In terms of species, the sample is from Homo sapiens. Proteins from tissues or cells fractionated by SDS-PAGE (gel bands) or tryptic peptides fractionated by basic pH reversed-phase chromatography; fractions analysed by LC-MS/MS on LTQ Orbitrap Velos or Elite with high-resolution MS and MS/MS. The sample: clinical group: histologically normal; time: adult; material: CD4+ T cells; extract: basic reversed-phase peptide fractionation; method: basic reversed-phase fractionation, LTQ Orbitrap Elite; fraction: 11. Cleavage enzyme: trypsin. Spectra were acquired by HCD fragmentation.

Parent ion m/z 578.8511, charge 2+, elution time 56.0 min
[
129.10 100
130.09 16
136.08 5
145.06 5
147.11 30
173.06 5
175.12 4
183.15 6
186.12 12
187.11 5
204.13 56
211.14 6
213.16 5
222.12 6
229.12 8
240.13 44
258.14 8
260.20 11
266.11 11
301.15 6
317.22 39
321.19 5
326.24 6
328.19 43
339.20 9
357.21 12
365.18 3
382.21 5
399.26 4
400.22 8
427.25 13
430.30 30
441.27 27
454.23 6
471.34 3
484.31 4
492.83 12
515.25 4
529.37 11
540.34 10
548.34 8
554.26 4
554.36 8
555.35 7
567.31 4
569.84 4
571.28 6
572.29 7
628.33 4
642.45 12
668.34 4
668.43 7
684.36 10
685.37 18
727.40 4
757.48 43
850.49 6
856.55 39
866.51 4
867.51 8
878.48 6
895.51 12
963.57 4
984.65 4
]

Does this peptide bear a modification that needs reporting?
Yes, as follows: carbamylation on the N-terminus.

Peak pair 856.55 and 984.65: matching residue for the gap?
Between the peaks lies a gap of 128.10, matching lysine (K), for which the residue mass is 128.09.

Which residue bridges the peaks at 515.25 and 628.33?
The residue matching the gap of 113.08 is leucine or isoleucine (L/I), residue mass 113.08.

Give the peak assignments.
147.11 (y1+), 204.13 (y2+), 317.22 (y3+), 430.30 (y4+), 529.37 (y5+), 642.45 (y6+), 757.48 (y7+), 856.55 (y8+), 984.65 (y9+), 492.83 (y9++), 173.06 (b1+), 301.15 (b2+), 400.22 (b3+), 515.25 (b4+), 628.33 (b5+), 727.40 (b6+), 129.10 (y1-H2O+), 130.09 (y1-NH3+), 186.12 (y2-H2O+), 187.11 (y2-NH3+), 484.31 (y9-NH3++), 382.21 (b3-H2O+), 145.06 (a1+), 569.84 (precursor-H2O++), 213.16 (int LV), 229.12 (int DL), 326.24 (int LVL), 328.19 (int VDL), 427.25 (int VDLV), 441.27 (int DLVL)

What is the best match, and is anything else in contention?
(carb)-EKVDLVLLGK (confidence 99%)